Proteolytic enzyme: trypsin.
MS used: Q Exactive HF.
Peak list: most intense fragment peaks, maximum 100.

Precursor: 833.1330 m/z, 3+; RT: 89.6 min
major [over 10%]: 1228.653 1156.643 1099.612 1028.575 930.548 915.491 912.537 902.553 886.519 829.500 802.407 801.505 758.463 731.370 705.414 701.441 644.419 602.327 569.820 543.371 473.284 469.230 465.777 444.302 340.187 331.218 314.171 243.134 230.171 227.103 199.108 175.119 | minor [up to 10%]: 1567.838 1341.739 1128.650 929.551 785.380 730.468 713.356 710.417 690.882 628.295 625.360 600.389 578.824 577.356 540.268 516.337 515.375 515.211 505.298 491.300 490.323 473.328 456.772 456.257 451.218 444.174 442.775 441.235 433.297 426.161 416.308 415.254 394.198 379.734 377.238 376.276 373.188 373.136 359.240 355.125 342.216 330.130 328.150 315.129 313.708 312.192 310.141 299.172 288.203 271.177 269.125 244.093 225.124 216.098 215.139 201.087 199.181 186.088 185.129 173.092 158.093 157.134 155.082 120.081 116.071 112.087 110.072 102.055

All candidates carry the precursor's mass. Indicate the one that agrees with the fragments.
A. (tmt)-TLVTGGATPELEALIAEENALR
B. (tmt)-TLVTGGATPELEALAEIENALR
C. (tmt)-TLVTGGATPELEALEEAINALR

It's A: (tmt)-TLVTGGATPELEALIAEENALR.

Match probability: 0.99
Ion assignments:
E immonium: 102.055
R-NH3 immonium: 112.087
int. AT-H2O: 155.082
int. AL-CO: 157.134
y(1)-NH3: 158.093
int. AT: 173.092
y(1): 175.119
int. AL: 185.129
int. NA: 186.088
int. TP: 199.108
int. EA: 201.087
int. EL-CO: 215.139
int. TGG: 216.098
int. EL-H2O: 225.124
int. PE: 227.103
whole tag: 230.171
int. EL: 243.134
int. EN: 244.093
y(2)-NH3: 271.177
y(2): 288.203
int. NAL: 299.172
int. TPE-H2O: 310.141
int. LEA: 314.171
int. ENA: 315.129
int. TPE: 328.150
int. AEE: 330.130
b(1): 331.218
int. PEL: 340.187
y(3)-NH3: 342.216
int. EEN-H2O: 355.125
y(3): 359.240
int. EEN: 373.136
a(2): 416.308
int. TPEL: 441.235
int. AEEN: 444.174
b(2): 444.302
y(4)-NH3: 456.257
int. PELE: 469.230
y(4): 473.284
a(3): 515.375
int. PELEA: 540.268
b(3): 543.371
y(5): 602.327
b(4): 644.419
b(5): 701.441
y(6)-H2O: 713.356
a(6): 730.468
y(6): 731.370
b(6): 758.463
y(7)-NH3: 785.380
a(7): 801.505
y(7): 802.407
b(7): 829.500
a(8): 902.553
b(8)-H2O: 912.537
y(8): 915.491
b(8): 930.548
y(9): 1028.575
y(10): 1099.612
a(10): 1128.650
b(10): 1156.643
y(11): 1228.653
y(12): 1341.739
y(14): 1567.838